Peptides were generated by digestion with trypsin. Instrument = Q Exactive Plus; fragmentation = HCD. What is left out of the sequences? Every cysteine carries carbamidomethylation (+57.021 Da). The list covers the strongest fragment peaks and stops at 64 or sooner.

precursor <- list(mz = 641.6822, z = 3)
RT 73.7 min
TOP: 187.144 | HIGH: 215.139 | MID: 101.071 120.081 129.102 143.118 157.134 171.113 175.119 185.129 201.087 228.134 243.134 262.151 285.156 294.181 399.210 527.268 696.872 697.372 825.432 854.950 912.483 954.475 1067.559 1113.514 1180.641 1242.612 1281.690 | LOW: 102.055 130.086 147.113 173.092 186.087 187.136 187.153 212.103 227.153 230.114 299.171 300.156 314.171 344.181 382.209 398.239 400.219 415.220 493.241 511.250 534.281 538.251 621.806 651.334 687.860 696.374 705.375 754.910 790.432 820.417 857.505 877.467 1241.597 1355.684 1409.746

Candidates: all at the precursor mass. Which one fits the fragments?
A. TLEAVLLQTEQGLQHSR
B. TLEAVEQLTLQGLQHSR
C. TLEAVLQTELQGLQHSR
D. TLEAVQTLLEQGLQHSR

Answer: D
Matched b and y ion counts: 15 for A, 14 for B, 16 for C and 19 for D.

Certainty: confident, 99%
Assignments: {"187.144": "a2", "215.139": "b2", "1067.559": "y9", "954.475": "y8", "143.118": "int(AV-CO)", "697.372": "y6", "171.113": "int(AV)", "1281.690": "y11", "825.432": "y7", "101.071": "immonium Q", "1180.641": "y10", "243.134": "int(LE)", "399.210": "y3", "262.151": "y2", "201.087": "int(EA)", "696.872": "y12-H2O²⁺ 13C", "527.268": "y4", "854.950": "y15²⁺", "175.119": "y1", "228.134": "int(VQ)", "790.432": "y14²⁺", "415.220": "b4", "696.374": "y12-H2O²⁺", "344.181": "b3", "754.910": "y13²⁺", "230.114": "int(QT)", "299.171": "int(AVQ)", "705.375": "y12²⁺", "186.087": "int(QG)", "534.281": "y9²⁺", "173.092": "int(EA-CO)", "314.171": "int(LEA)", "300.156": "int(EAV)", "212.103": "int(QT-H2O)", "102.055": "immonium E", "400.219": "int(AVQT)", "1409.746": "y12"}